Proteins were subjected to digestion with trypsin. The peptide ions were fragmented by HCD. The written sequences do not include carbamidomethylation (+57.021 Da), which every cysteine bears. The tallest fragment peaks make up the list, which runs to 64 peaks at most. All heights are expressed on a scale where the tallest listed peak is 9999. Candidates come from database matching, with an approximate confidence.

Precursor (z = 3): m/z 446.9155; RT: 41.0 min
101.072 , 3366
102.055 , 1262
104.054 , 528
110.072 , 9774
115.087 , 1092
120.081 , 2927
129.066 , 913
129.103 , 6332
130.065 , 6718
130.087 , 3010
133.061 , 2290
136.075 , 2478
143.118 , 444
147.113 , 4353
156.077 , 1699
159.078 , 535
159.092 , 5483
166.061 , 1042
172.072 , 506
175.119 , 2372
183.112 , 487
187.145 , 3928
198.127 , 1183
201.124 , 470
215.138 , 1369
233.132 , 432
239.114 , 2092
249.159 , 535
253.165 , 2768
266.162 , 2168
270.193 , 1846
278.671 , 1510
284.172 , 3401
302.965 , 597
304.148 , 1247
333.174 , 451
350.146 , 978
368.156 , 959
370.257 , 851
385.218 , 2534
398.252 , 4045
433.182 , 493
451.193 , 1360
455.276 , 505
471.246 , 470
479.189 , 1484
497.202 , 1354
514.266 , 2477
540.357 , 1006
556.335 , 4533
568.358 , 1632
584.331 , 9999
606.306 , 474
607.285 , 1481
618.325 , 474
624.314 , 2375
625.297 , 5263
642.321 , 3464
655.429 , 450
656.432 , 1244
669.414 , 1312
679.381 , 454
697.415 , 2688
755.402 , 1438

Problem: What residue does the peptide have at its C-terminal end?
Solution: Lysine (K).

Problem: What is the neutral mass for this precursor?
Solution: Computed: 1337.725 Da. Method: (m/z − 1.00728) × 3.

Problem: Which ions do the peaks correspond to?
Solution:
147.113: y1 +K
284.172: y2 +H
385.218: y3 +T
514.266: y4 +E
642.321: y5 +Q
755.402: y6 +L
471.246: y7^2 +W
270.193: b2 +LR
398.252: b3 +Q
584.331: b4 +W
697.415: b5 +L
129.103: y1-H2O
130.087: y1-NH3
266.162: y2-H2O
624.314: y5-H2O
625.297: y5-NH3
253.165: b2-NH3
370.257: a3
556.335: a4
239.114: TH internal
350.146: ETH-H2O internal
368.156: ETH internal
101.072: Q immonium
102.055: E immonium
110.072: H immonium
159.092: W immonium

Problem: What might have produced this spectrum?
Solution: LRQWLQETHK - 99%

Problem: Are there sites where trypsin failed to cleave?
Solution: 1, after R2.